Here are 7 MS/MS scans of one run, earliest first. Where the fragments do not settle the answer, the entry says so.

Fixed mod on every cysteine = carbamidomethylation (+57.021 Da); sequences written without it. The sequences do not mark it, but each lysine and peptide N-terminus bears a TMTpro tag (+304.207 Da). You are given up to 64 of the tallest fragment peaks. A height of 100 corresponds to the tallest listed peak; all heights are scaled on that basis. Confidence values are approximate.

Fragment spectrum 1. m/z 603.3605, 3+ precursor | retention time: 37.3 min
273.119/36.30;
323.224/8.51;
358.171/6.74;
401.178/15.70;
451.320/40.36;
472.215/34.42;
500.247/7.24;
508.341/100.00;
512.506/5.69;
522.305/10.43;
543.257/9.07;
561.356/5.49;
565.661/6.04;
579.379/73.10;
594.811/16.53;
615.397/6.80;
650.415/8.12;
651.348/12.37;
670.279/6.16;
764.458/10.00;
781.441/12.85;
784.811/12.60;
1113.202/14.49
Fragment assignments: nothing assigned
Best hit: unknown

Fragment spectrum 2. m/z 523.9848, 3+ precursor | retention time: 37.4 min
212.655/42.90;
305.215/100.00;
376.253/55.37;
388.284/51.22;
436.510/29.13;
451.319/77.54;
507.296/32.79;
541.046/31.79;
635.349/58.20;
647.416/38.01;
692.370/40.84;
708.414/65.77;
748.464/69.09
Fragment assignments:
whole tag	305.215
b1	376.253
y1	451.319
b2	507.296
b3	635.349
y3-NH3	647.416
b4	692.370
y4-NH3	748.464
Best hit: AMQGLTGRK, probability 0.90

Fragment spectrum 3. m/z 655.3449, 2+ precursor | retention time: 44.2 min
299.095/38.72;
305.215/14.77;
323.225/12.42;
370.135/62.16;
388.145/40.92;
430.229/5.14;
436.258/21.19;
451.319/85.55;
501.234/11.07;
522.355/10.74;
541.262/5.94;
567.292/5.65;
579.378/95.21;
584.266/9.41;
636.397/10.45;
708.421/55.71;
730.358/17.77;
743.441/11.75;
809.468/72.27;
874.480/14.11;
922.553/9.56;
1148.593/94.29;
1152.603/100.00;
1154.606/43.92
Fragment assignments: nothing assigned
Best hit: no peptide assigned

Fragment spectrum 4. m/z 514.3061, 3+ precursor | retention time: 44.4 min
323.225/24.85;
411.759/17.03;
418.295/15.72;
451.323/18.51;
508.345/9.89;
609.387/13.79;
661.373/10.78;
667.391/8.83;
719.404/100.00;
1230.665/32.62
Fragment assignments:
y5^2+	411.759
b1	418.295
y1	451.323
y2	508.345
y3	609.387
b3	719.404
Best hit: LWDGRTGK, probability 0.85; else something else, probability 0.15

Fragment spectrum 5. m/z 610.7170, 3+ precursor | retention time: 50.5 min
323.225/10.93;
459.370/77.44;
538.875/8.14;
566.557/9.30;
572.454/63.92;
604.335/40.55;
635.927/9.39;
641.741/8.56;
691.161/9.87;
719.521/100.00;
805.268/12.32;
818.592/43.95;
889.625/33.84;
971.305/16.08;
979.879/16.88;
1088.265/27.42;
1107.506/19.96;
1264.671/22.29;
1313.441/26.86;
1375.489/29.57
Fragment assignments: nothing assigned
Best hit: no confident match

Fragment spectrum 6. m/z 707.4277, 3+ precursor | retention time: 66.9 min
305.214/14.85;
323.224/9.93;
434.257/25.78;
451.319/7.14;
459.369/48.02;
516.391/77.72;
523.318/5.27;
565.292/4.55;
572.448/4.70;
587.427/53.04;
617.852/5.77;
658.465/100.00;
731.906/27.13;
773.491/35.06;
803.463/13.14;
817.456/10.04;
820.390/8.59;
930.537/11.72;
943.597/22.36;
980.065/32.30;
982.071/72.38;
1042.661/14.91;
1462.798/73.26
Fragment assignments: nothing assigned
Best hit: no peptide assigned

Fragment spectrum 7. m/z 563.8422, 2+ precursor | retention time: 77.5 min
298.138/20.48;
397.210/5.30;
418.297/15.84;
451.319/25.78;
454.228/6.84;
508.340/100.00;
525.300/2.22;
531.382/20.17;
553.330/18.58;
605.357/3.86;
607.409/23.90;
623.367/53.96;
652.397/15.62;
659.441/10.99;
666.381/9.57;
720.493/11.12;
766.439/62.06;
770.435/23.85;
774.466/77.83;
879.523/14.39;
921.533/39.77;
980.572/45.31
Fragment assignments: nothing assigned
Best hit: no confident match

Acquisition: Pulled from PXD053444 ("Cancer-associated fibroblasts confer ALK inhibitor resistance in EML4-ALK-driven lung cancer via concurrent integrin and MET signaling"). Species sampled: Homo sapiens. Sample conditions: run type: fraction series; extract: whole proteome (no phospho-enrichment); tmt channels: vehicle (DMSO) or ALK inhibitor (AL1), monoculture or coculture with fibroblasts, 4 replicates each; fraction: 24. The peptides result from digestion with trypsin. The experiment used Q Exactive as its mass spectrometer.